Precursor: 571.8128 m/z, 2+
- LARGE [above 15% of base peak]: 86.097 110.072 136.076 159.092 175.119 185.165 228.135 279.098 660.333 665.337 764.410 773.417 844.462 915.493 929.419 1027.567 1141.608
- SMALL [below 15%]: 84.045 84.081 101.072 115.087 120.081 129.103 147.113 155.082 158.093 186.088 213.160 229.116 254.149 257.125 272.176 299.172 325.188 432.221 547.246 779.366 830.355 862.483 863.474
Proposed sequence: LNAAILDEGAR
Certainty: 99%
Modifications: none; Calculated mass: 1141.6091 Da; Precursor mass error: +1.7 ppm; Matched intensity: 41%; Bonds covered: 7 of 10; From protein: Phosphoserine phosphatase RsbU (rsbU8, A0ABY3YX02); Organism: Streptomyces rimosus; Residues whose order the peaks leave open: L1-N2, E8-A10
Identified fragments:
Imm-L/I	86.097
y1	175.119
y6	660.333
y9	915.493
y7	773.417
b2	228.135
y8	844.462
y4	432.221
b3	299.172
int(NAA)	257.125
y1-NH3	158.093
Imm-E-H2O	84.045
y5	547.246

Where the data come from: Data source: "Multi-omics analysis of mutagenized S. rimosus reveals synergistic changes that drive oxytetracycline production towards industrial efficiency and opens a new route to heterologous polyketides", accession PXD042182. This sample is of Streptomyces rimosus subsp. rimosus origin. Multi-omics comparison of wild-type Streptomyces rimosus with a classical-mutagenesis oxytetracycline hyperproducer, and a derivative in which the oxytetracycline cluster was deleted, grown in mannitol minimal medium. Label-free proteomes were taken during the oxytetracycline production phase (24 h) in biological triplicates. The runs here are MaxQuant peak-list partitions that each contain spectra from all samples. The sample: material: cells. Peptides were produced with trypsin as the protease. Note that the instrument was Q Exactive HF. Fragment m/z values are singly charged equivalents where a charge could be assigned, and as recorded otherwise.